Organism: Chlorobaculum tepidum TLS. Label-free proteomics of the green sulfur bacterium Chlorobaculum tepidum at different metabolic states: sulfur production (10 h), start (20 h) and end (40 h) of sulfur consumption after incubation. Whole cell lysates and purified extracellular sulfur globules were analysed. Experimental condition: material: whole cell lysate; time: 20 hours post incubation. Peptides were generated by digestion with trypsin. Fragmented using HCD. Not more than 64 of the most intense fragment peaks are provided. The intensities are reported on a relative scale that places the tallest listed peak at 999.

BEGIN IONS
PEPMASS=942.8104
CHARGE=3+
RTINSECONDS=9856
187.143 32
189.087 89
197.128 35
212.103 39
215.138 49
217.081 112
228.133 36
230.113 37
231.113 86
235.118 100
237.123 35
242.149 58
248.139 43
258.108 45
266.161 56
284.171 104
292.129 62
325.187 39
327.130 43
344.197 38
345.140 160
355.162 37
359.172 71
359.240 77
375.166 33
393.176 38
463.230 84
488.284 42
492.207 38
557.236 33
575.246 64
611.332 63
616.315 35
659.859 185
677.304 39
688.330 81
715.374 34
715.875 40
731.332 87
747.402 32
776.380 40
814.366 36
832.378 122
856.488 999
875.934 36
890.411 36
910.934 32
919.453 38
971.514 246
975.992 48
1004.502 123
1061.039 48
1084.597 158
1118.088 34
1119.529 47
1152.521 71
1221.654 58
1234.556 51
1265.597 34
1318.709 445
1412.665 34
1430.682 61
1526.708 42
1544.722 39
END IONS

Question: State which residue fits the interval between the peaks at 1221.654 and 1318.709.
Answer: The residue matching the gap of 97.055 is proline (P), residue mass 97.053.

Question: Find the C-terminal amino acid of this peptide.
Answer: Arginine, i.e. R.

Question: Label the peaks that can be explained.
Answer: {"187.143": "TL-CO internal", "189.087": "a2", "197.128": "TL-H2O internal", "215.138": "TL internal", "217.081": "b2", "230.113": "EQ-CO internal", "235.118": "PH internal", "258.108": "EQ internal", "327.130": "b3-H2O", "345.140": "b3", "359.240": "y3", "463.230": "PHLD internal", "488.284": "y4", "492.207": "b4", "575.246": "b5-H2O", "611.332": "y11++", "659.859": "y12++", "688.330": "b6-H2O", "715.374": "y13-H2O++", "715.875": "y13-H2O++ isotope", "856.488": "y8", "875.934": "y16++", "910.934": "y17-NH3++", "919.453": "y17++", "971.514": "y9", "975.992": "y18++", "1004.502": "y19++", "1061.039": "y20++", "1084.597": "y10", "1221.654": "y11", "1318.709": "y12"}

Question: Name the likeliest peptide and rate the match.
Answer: SEQFTLIGLSDSTEPHLDPSAIEAIR 0.99
Likely co-fragmented peptide: IGATYQLVQNM(ox)TLGATYFHVNPVDSSLTGSTSDHK/4 at m/z 942.96, with b3 242.149, y2 284.171, y7 731.332, b7 747.402, y8 832.378, y11 1119.529, y12 1234.556, y14 1430.682, y15 1544.722